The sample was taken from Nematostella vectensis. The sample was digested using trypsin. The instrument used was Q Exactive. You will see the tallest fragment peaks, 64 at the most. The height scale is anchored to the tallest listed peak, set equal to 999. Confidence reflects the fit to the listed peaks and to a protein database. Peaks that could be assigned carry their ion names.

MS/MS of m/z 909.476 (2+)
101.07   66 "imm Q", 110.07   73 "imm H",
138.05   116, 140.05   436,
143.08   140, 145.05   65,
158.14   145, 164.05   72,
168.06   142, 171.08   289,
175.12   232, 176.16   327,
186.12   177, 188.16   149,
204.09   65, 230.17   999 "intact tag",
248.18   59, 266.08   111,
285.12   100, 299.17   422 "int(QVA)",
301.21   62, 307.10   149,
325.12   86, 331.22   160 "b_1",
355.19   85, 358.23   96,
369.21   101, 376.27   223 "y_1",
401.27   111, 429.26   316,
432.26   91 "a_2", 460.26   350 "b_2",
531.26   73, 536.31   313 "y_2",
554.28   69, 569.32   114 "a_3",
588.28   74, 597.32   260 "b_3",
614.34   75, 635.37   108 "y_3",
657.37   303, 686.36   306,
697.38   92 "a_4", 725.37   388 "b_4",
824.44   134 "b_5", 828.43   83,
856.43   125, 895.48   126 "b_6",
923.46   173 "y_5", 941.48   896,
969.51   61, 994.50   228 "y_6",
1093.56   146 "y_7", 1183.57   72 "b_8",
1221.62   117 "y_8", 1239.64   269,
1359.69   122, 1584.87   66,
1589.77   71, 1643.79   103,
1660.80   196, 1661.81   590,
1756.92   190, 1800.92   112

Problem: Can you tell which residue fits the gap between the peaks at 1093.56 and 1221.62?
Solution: Subtraction gives 128.06, which matches the residue mass of glutamine (Q) (128.06).

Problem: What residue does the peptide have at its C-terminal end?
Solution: Lysine (K).

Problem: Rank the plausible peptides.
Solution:
1) (+229.16)-TEHQVAC(+57.02)QVC(+57.02)K(+229.16) [99%]

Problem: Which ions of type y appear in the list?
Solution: y1, y2, y3, y5, y6, y7 and y8.

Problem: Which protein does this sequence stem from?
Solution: ZZ-type domain-containing protein (NEMVEDRAFT_v1g85254, A7RKW6), residues 218 to 228.